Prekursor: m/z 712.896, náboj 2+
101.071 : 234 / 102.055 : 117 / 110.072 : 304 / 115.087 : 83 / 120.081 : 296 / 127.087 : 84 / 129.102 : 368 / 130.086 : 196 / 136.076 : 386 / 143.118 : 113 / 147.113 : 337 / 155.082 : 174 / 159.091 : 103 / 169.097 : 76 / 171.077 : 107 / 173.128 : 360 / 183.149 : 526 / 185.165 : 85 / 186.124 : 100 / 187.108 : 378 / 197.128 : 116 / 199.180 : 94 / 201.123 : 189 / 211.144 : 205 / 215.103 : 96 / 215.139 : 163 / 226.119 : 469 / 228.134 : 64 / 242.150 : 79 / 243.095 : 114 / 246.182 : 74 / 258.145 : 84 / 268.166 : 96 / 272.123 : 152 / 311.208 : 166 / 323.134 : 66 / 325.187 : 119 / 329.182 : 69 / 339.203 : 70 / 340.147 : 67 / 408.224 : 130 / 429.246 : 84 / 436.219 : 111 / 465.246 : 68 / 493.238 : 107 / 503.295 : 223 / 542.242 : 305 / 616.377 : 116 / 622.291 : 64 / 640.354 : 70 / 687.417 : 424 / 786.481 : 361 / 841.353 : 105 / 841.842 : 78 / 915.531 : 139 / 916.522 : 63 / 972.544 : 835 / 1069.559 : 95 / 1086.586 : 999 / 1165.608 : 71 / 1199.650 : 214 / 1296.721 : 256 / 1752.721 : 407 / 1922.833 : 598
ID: AGPLNGEVALRQSL
Estimated confidence: 99%
Formula: C61H105N19O20 | Calculated mass: 1423.7783 Da | Share of listed intensity explained: 41% | Backbone bonds with an ion: 9 of 13
Ions assigned: 101.071 a2, 102.055 imm E, 201.123 y2-H2O, 226.119 b3, 268.166 internal GPL, 311.208 a4, 325.187 internal PLN, 329.182 y3-H2O, 339.203 b4, 436.219 b5-NH3, 493.238 b6-NH3, 503.295 y4, 616.377 y5, 622.291 b7-NH3, 640.354 y12-NH3(2+), 687.417 y6, 786.481 y7, 915.531 y8, 972.544 y9, 1069.559 y10-NH3, 1086.586 y10, 1296.721 y12

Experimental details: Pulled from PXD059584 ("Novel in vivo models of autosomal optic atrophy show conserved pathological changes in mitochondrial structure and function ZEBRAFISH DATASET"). Organism of origin: Danio rerio. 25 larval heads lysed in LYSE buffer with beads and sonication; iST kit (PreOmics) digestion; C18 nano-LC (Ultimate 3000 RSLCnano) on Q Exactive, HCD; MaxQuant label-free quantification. Sample conditions: material: larval heads. Enzyme used for proteolysis: trypsin. The instrument was Q Exactive. The peak lists were processed by MaxQuant, which moves fragments of known charge to their 1+ m/z.